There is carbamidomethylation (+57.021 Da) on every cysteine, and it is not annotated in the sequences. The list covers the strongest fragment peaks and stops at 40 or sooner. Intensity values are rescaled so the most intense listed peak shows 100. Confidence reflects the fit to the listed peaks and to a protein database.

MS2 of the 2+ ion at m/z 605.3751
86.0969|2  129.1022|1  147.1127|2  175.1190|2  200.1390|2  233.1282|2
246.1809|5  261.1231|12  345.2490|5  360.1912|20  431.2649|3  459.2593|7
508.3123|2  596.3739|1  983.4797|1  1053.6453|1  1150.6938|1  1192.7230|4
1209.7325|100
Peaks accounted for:
- 86.10: immonium L/I
- 175.12: y(1)
- 596.37: precursor-H2O++
- 1053.65: y(10)
Proposed peptides:
* RPALANSVLLR, probability 60%

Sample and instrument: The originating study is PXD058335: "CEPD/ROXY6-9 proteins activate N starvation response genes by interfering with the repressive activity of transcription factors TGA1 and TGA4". Sample source (organism): Arabidopsis thaliana. Conditions of this sample: strain: Col-0; material: root; treatment: biotin 150 µM, 1 h; extract: streptavidin pull-down of biotinylated proteins. Enzyme: trypsin. Instrument: Q Exactive HF. Where isotope peaks gave a fragment's charge, it was converted to its singly charged m/z.